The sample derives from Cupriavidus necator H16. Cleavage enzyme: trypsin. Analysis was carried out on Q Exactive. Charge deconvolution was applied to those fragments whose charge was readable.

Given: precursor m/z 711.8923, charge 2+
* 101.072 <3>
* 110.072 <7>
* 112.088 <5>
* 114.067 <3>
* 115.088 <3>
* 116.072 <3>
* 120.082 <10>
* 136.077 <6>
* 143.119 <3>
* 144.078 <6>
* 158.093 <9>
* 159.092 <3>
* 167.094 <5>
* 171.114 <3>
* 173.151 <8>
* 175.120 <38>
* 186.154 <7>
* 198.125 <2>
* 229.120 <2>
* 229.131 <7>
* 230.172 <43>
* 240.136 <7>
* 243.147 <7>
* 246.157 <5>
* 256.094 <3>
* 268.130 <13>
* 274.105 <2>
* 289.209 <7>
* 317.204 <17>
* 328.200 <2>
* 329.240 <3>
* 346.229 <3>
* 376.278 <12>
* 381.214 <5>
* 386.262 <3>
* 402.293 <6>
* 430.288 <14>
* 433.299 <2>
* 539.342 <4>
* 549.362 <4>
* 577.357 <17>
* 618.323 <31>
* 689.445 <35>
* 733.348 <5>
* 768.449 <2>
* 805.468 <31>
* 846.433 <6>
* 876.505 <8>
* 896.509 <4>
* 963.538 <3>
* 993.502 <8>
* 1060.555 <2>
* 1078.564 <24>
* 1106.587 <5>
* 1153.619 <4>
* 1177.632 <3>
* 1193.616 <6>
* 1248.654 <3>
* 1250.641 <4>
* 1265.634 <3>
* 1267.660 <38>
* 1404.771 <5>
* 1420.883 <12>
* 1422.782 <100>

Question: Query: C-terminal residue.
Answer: R, arginine.

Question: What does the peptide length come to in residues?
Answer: 11 residues.

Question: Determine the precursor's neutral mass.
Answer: It comes to 1421.770 Da, via (m/z − 1.00728) × 2.

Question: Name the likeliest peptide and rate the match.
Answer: [TMT6plex]-SLFLDASDVAR (confidence 0.99)

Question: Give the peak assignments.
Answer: 112.088 -> imm. R-NH3, 120.082 -> imm. F, 143.119 -> int VA-CO, 158.093 -> y1-NH3, 171.114 -> int VA, 175.120 -> y1, 229.120 -> int LD, 229.131 -> y2-NH3, 230.172 -> whole tag, 246.157 -> y2, 256.094 -> int DAS-H2O, 274.105 -> int DAS, 289.209 -> a1, 317.204 -> b1, 328.200 -> y3-NH3, 402.293 -> a2, 430.288 -> b2, 549.362 -> a3, 577.357 -> b3, 618.323 -> y6, 733.348 -> y7, 805.468 -> b5, 846.433 -> y8, 876.505 -> b6, 963.538 -> b7, 993.502 -> y9, 1060.555 -> b8-H2O, 1078.564 -> b8, 1106.587 -> y10, 1177.632 -> b9, 1422.782 -> precursor

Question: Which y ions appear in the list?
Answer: y1, y2, y6, y7, y8, y9 and y10.

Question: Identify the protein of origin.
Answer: Ornithine cyclodeaminase (H16_A0689, Q0KDT4), residues 7 to 17.

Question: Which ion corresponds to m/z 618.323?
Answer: What appears at m/z 618.323 is y6, namely the last 6 residues (ASDVAR), charge 1+.

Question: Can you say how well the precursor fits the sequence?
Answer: Calculated m/z 711.8931 implies an error of -1.2 ppm.